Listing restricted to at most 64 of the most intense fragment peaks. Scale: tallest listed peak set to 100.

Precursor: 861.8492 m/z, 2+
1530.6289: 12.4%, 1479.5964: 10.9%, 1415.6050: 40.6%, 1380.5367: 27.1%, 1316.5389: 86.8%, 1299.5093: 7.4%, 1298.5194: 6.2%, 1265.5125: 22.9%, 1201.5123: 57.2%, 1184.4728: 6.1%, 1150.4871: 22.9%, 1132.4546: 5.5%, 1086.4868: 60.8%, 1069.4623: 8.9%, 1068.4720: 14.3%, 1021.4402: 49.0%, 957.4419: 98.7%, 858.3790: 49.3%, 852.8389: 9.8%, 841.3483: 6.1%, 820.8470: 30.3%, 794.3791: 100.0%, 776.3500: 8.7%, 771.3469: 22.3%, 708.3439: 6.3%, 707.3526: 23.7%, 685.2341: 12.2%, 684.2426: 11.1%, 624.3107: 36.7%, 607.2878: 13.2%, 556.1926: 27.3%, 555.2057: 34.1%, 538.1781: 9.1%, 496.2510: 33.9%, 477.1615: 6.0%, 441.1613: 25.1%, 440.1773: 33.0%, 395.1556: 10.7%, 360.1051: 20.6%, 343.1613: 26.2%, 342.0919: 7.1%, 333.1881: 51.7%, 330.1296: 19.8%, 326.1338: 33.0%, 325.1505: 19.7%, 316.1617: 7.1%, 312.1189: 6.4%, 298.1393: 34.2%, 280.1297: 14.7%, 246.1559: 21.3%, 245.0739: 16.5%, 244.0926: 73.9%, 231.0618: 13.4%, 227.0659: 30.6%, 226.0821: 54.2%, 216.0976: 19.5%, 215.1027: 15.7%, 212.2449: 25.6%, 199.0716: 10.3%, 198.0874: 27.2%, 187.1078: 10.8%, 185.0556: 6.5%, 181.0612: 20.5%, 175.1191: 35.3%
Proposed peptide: QDVDDEYSM[+15.9949]QYSAR [0.99]
Formula: C70H103N19O30S
Monoisotopic mass: 1721.6839 Da
Precursor error: -0.0 ppm
Bond coverage: 12 of 13
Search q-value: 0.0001
Organism: Homo sapiens
Ion assignments: 175.1191 [y1] | 187.1078 [int DV-CO] | 215.1027 [int DV] | 216.0976 [a2] | 226.0821 [b2-H2O] | 227.0659 [b2-NH3] | 231.0618 [int DD] | 244.0926 [b2] | 246.1559 [y2] | 316.1617 [y3-NH3] | 325.1505 [b3-H2O] | 326.1338 [b3-NH3] | 330.1296 [int DVD] | 333.1881 [y3] | 342.0919 [int DDE-H2O] | 343.1613 [b3] | 360.1051 [int DDE] | 440.1773 [b4-H2O] | 441.1613 [b4-NH3] | 496.2510 [y4] | 555.2057 [b5-H2O] | 556.1926 [b5-NH3] | 607.2878 [y5-NH3] | 624.3107 [y5] | 684.2426 [b6-H2O] | 685.2341 [b6-NH3] | 771.3469 [y6] | 794.3791 [y7-CH4SO] | 841.3483 [y7-NH3] | 852.8389 [p-H2O++] | 858.3790 [y7] | 957.4419 [y8-CH4SO] | 1021.4402 [y8] | 1086.4868 [y9-CH4SO] | 1150.4871 [y9] | 1201.5123 [y10-CH4SO] | 1265.5125 [y10] | 1316.5389 [y11-CH4SO] | 1380.5367 [y11] | 1415.6050 [y12-CH4SO] | 1479.5964 [y12] | 1530.6289 [y13-CH4SO]

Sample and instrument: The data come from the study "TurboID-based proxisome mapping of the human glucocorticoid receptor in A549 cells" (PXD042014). Source organism: Homo sapiens. The sample: strain: A549; material: cells; extract: streptavidin pull-down of biotinylated proteins. Protein cleavage by trypsin. The mass spectrometer used was Q Exactive HF, with HCD as the fragmentation method.